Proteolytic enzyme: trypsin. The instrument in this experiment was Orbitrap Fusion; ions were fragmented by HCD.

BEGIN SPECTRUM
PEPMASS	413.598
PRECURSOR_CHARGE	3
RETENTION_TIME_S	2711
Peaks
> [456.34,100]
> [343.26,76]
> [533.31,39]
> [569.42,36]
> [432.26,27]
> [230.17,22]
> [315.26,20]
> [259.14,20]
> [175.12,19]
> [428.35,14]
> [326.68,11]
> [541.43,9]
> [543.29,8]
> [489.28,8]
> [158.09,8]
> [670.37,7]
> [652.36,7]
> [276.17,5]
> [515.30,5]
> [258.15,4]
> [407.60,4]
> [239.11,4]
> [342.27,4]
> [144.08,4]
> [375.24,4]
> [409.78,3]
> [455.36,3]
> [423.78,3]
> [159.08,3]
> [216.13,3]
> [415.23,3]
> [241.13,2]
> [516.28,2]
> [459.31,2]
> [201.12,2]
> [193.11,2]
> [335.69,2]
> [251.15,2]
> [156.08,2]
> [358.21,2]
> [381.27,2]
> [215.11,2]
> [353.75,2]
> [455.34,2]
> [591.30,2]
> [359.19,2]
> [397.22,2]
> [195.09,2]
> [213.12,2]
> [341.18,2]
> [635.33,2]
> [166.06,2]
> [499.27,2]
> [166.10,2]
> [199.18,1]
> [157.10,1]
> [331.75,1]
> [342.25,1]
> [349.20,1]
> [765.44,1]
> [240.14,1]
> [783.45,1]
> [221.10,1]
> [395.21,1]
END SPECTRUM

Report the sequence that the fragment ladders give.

The precursor ion (m/z 413.598, charge 3+) has a neutral mass of 1237.772 Da.

The y ions, taken from the C-terminus, build up from water plus a proton (19.018):
y1 175.12: +156.10 = R
y2 276.17: +101.05 = T
y3 375.24: +99.07 = V
y4 432.26: +57.02 = G
y5 533.31: +101.05 = T
y6 670.37: +137.06 = H
y7 783.45: +113.08 = L/I
Last y ion to whole peptide (MH+): 455.33 = maybe L/I + L/I, after taking off the terminal +229.16

Starting from a proton (1.007), the b series reads from the N-terminus:
b1 343.26: +342.25 = L/I with the terminal +229.16
b2 456.34: +113.08 = L/I
b3 569.42: +113.08 = L/I

Assigned peptide [TMT6plex]-LLIHTGVTR, theoretical mass 1237.771 Da. The ladders do not distinguish L from I.

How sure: 99%
Peak identities: 157.10 internal GV, 158.09 y1-NH3, 159.08 internal TG, 175.12 y1, 201.12 internal VT, 221.10 internal HT-H2O, 230.17 whole tag, 239.11 internal HT, 240.14 internal TGV-H2O, 251.15 internal IH, 258.15 internal TGV, 259.14 y2-NH3, 276.17 y2, 315.26 a1, 326.68 y6-H2O 2+, 335.69 y6 2+, 343.26 b1, 353.75 b4 2+, 358.21 y3-NH3, 359.19 internal TGVT, 375.24 y3, 395.21 internal HTGV, 407.60 parent-H2O 3+, 415.23 y4-NH3, 423.78 b6-H2O 2+, 428.35 a2, 432.26 y4, 456.34 b2, 515.30 y5-H2O, 516.28 y5-NH3, 533.31 y5, 541.43 a3, 569.42 b3, 652.36 y6-H2O, 670.37 y6, 765.44 y7-H2O, 783.45 y7